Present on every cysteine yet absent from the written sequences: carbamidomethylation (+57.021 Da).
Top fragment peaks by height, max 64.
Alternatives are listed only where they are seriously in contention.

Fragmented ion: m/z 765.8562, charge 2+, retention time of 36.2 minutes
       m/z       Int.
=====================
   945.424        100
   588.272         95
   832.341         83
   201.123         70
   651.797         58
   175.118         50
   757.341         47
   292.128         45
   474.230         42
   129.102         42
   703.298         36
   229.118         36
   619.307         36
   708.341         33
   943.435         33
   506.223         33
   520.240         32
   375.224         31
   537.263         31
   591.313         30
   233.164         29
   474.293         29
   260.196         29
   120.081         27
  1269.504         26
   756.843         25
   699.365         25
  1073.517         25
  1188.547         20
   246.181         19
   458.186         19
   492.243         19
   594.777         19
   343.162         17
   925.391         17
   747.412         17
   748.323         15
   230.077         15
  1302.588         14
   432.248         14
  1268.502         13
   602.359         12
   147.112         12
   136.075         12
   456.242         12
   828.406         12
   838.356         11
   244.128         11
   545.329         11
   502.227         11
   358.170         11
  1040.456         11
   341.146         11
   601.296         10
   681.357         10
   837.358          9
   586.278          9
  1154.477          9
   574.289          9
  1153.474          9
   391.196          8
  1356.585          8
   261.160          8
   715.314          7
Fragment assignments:
ion	m/z
y1 +R	175.118
y4 +PSD	474.230
y5 +N	588.272
y6 +D	703.298
y7 +E	832.341
y8 +L	945.424
y9 +K	1073.517
y9++	537.263
y10 +D	1188.547
y10++	594.777
y11 +N	1302.588
y11++	651.797
y12++ +I	708.341
b2 +DI	229.118
b3 +N	343.162
b4 +D	458.186
b5 +K	586.278
b6 +L	699.365
b7 +E	828.406
b8 +D	943.435
b12	1356.585
b6-H2O	681.357
b9-NH3	1040.456
b9-H2O++	520.240
a2	201.123
precursor-H2O++	756.843
precursor-NH3++	757.341
internal ND	230.077
internal DK	244.128
internal NDK	358.170
First choice: DINDKLEDNPSDR [99%]
Formula: C61H99N19O27; Calculated monoisotopic mass: 1529.6958 Da; Mass error: +1.4 ppm; Explained intensity: 61%; Cleavages seen: 10 of 12; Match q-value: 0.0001; Precursor neutral mass: 1529.698 Da

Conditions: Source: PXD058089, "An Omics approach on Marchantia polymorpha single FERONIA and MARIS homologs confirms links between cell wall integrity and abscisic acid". The material is from Marchantia polymorpha. Experimental condition: run type: fraction series; material: thallus with rhizoids; pooled conditions: Tak-1, Tak-2, Mpfer-1, Mpmri-1; extract: strong cation exchange fractionation; fraction: SCX fraction 5. Protease for the digest: trypsin. MS instrument: Q Exactive Plus | fragmentation: HCD.